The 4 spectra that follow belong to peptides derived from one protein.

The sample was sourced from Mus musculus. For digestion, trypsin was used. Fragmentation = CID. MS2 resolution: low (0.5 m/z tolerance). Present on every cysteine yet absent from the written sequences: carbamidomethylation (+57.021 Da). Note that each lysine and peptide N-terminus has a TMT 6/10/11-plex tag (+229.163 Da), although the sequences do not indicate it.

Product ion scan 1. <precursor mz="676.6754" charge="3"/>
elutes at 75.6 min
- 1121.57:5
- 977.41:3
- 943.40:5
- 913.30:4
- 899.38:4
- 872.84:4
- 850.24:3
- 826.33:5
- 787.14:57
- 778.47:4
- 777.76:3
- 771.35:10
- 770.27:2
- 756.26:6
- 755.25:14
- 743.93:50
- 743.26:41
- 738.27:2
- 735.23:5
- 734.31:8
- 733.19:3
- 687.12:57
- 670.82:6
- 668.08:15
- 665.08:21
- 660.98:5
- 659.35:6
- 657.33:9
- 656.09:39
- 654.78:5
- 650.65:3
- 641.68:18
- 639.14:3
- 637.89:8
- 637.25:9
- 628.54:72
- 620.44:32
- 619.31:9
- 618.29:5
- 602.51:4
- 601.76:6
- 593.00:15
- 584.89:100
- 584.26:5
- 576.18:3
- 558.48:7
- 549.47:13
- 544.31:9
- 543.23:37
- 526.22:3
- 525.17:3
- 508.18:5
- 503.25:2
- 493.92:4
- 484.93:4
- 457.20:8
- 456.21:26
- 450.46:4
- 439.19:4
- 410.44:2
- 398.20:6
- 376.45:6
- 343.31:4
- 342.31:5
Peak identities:
- 456.21: y4
- 543.23: y5
- 656.09: y6
- 755.25: y7
- 826.33: y8
- 913.30: y9
- 665.08: y13++
- 770.27: b6
- 899.38: b7
- 637.25: b11++
- 687.12: b12++
- 743.26: b13++
- 787.14: b14++
- 525.17: y5-H2O
- 549.47: b9-H2O++
- 593.00: b10-H2O++
- 628.54: b11-H2O++
- 544.31: y5 isotope
- 756.26: y7 isotope
Possible peptides:
  LPATSAESESAVISNGEH: confident, 99%

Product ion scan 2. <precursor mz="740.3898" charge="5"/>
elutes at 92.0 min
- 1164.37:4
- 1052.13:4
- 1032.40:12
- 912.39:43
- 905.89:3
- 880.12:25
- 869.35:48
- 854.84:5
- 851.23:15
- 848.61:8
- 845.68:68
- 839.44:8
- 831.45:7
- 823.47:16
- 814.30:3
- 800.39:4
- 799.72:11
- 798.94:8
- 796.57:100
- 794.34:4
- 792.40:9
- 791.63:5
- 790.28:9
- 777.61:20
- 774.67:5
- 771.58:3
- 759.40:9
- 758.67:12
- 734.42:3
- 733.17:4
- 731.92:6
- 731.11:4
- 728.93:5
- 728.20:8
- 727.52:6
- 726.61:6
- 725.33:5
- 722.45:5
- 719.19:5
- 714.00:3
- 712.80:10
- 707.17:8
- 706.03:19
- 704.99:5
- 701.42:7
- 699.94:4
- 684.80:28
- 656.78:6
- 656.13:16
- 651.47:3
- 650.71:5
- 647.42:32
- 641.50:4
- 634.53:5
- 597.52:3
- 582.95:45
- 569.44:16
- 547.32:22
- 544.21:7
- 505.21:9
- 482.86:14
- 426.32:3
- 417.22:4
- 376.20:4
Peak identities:
- 376.20: y1
- 505.21: y2
- 569.44: y7++
- 880.12: y12++
- 777.61: y15+++
- 796.57: y16+++
- 845.68: y17+++
- 869.35: y18+++
- 912.39: y19+++
- 544.21: b3
- 794.34: b5
- 851.23: b6
- 482.86: b7++
- 547.32: b8++
- 582.95: b9++
- 1032.40: b23+++
- 823.47: y11++ or a6
Possible peptides:
  NSIYSGLEAFGDVKLEDTYFDRDVEK: confident, 99%

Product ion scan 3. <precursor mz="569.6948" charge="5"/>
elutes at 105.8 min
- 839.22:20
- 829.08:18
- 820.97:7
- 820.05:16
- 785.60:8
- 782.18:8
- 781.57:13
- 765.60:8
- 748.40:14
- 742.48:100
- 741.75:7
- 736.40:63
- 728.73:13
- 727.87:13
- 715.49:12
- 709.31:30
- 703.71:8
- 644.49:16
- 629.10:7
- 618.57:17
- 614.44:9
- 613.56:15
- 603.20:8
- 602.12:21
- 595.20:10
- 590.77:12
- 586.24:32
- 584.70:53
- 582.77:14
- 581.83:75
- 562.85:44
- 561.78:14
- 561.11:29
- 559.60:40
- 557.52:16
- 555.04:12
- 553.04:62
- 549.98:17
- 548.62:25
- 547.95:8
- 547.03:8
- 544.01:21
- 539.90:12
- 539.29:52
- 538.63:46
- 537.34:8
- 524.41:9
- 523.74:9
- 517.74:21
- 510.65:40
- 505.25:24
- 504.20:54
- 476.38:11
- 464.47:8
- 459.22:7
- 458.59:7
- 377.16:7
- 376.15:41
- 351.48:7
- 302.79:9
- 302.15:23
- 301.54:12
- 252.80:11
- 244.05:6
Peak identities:
- 376.15: y1
- 504.20: y2
- 252.80: y2++
- 727.87: b10++
- 537.34: a3
- 377.16: y1 isotope
- 505.25: y2 isotope
Possible peptides:
  MGFCTDREDINSLCLTVVQK: confident, 99%

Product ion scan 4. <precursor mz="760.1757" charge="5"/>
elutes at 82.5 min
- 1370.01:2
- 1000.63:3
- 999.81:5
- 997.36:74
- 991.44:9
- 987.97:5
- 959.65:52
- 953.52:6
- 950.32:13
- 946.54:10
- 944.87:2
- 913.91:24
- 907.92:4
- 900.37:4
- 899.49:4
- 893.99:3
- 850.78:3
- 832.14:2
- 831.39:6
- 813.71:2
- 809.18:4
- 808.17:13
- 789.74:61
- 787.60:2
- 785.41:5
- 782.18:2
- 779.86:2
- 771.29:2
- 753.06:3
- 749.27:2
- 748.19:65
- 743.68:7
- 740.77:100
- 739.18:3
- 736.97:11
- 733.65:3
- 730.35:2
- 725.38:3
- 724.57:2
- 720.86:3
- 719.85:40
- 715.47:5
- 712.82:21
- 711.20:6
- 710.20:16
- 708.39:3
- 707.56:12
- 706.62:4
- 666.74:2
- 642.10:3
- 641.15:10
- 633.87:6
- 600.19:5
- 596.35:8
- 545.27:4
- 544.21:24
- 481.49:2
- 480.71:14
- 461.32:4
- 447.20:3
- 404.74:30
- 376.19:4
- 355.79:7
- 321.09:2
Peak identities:
- 376.19: y1
- 447.20: y2
- 544.21: y3
- 808.17: y5
- 404.74: y5++
- 461.32: y6++
- 946.54: y24+++
- 771.29: b11++
- 893.99: b14++
- 950.32: b15++
- 999.81: b16++
- 712.82: b17+++
- 959.65: b24+++
- 997.36: b25+++
- 710.20: y5-H3PO4
- 355.79: y5-H3PO4++
- 850.78: y14-H3PO4++
- 480.71: b6++ or y7-H3PO4++
- 913.91: b23+++ or y24-H3PO4+++
- 740.77: prec-H3PO4^5
- 809.18: y5 isotope
Possible peptides:
  RPFTNDHSLDEGMGLVHSNTATEHIPS(ph)PAK: confident, 99%

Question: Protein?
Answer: Hydroxymethylglutaryl-CoA synthase, cytoplasmic (Hmgcs1, Q8JZK9).

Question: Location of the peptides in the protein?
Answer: MGFCTDREDINSLCLTVVQK (56-75), NSIYSGLEAFGDVKLEDTYFDRDVEK (292-317), RPFTNDHSLDEGMGLVHSNTATEHIPSPAK (469-498), LPATSAESESAVISNGEH (503-520).

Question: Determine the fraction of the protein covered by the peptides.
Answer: 94 of 520 residues, which is 18%.